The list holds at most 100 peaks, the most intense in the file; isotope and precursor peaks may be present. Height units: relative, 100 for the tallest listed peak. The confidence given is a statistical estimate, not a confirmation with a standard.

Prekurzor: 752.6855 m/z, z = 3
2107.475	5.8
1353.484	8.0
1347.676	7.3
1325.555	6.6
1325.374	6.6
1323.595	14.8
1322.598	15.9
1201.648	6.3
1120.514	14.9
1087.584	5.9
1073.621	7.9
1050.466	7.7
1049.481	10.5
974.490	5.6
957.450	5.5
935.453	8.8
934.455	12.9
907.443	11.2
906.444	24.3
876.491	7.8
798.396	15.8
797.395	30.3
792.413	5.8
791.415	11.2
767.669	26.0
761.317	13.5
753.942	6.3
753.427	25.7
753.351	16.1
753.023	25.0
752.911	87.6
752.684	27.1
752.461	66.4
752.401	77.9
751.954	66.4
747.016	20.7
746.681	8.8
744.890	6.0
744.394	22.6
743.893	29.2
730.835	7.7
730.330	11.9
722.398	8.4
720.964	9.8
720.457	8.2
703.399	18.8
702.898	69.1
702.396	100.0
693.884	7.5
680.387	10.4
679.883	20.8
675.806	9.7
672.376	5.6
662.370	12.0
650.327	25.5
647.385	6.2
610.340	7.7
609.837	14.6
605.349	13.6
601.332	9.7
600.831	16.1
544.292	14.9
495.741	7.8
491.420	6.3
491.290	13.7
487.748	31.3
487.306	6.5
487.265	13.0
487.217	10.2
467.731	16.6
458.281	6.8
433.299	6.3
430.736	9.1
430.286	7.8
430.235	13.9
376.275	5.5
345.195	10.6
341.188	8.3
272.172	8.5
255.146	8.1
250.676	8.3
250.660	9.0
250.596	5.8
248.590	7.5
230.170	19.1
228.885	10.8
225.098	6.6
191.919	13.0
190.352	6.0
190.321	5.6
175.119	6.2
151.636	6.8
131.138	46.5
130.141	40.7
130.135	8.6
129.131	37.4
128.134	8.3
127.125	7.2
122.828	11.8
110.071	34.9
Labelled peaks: 110.071 = imm(H) | 127.125 = reporter | 128.134 = reporter | 129.131 = reporter | 130.135 = reporter | 130.141 = reporter | 131.138 = reporter | 175.119 = y1 | 230.170 = whole tag | 255.146 = y2-NH3 | 272.172 = y2 | 345.195 = b1 | 430.286 = a2 | 458.281 = b2 | 467.731 = y7^2 | 487.265 = y4 | 605.349 = b3 | 650.327 = y5 | 662.370 = b4 | 675.806 = y11^2 | 730.330 = b11^2 | 730.835 = b11^2 13C | 746.681 = prec-H2O^3 | 747.016 = prec-NH3^3 | 752.684 = prec^3 | 753.023 = prec^3 13C | 753.351 = prec^3 13C2 | 791.415 = b5 | 792.413 = b5 13C | 797.395 = y6 | 798.396 = y6 13C | 906.444 = b6 | 907.443 = b6 13C | 934.455 = y7 | 935.453 = y7 13C | 1049.481 = y8 | 1120.514 = y9 | 1322.598 = b10 | 1323.595 = b10 13C
Peptide: (tmt)-DIFGEDTQ(deam)ADHFYNTPR
Confidence: 0.99
Other possibilities: none
Mods: a TMT 6/10/11-plex tag on the N-terminus and deamidation on Q8
Precursor error: +0.6 ppm
Bond coverage: 14 of 16
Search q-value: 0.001
Measured neutral mass: 2255.035 Da
Order taken from the database: T7-Q8, N14-T15

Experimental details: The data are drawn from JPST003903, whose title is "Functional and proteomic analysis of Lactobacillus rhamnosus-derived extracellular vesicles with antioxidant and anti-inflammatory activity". Biological source: Lacticaseibacillus rhamnosus. The sample: strain: BS-Pro-8 (KCTC 15876BP); material: bacterial vesicles (extracellular vesicles and cell-derived vesicles, pooled); method: TMT 6-plex, nano-LC C18, Orbitrap Exploris 480; tmt channels: extracellular vesicles and cell-derived vesicles. Proteolysis was carried out with trypsin. Tandem mass spectra were obtained by HCD.